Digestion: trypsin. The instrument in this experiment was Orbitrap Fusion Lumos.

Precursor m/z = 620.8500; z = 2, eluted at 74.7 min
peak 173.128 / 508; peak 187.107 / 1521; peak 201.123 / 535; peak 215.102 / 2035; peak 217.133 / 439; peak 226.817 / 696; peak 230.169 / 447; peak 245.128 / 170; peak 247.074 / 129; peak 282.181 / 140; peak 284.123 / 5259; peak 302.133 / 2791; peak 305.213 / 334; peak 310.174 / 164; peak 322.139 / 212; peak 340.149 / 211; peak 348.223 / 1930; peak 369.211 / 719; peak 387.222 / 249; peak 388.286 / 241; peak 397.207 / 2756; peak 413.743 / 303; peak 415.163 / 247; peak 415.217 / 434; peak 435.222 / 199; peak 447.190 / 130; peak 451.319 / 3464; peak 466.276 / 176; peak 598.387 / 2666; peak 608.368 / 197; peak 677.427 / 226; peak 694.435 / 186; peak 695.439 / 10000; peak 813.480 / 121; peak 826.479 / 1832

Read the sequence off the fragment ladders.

The precursor appears at m/z 620.8500 with charge 2+; its neutral mass is 1239.685 Da.

Beginning at water plus a proton (19.018), read the y ions from the C-terminus:
y1 451.319: +432.301 = K(+304.21)
y2 598.387: +147.068 = F
y3 695.439: +97.052 = P
y4 826.479: +131.040 = M
Subtracting the last y ion from MH+: 414.21 = a gap that this step does not resolve

Series: b; read from: N-terminus; start: a proton (1.007):
b2 215.102: +214.095 = a gap (could be D + V, in either order)
b3 302.133: +87.031 = S
b4 415.217: +113.084 = L/I

Combined: (214.095 Da)SLMPFK[TMTpro]. These steps give only the mass of each gap. Leu and Ile weigh the same, so both are written L.

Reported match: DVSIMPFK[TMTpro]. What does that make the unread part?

214.095: DV, 214.095 by calculation
Peptide mass: 1239.686 Da (calculated).

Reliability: 99%
Peak assignments: 173.128: SI-CO internal, 187.107: a2, 201.123: SI internal, 215.102: b2, 217.133: PF-CO internal, 245.128: PF internal, 284.123: b3-H2O, 302.133: b3, 305.213: cleaved tag, 387.222: a4, 397.207: b4-H2O, 413.743: y4^2+, 415.217: b4, 451.319: y1, 598.387: y2, 677.427: y3-H2O, 695.439: y3, 826.479: y4